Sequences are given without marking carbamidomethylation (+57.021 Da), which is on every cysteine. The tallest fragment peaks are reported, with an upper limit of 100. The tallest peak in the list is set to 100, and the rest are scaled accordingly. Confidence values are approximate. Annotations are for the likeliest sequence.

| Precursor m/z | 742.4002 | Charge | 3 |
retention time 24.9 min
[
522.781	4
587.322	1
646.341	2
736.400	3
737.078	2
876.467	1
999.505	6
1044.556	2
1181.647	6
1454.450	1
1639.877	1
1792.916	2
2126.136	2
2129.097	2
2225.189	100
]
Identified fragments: 646.341 -> y6 | 1044.556 -> y10 | 522.781 -> y10++ | 876.467 -> y16++ | 999.505 -> y18++ | 2126.136 -> y19 | 587.322 -> b5 | 1181.647 -> b10 | 736.400 -> precursor-H2O+++ | 2225.189 -> precursor
Top candidate: VKDMIEHSLKPTVTPDTSVK, probability 90%
Mods: none
Formula: C97H165N25O32S
Monoisotopic mass: 2224.1773 Da
Explained intensity: 94%
Backbone bonds with an ion: 6 of 19
Protein's organism: Flavobacterium johnsoniae
Order taken from the database: D3-M4, E6-K10, P11-T14, P15-K20

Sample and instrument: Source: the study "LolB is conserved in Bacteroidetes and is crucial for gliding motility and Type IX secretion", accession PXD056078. Organism of origin: Flavobacterium johnsoniae. The peptides result from digestion with trypsin. What were the spectra measured on? timsTOF Pro.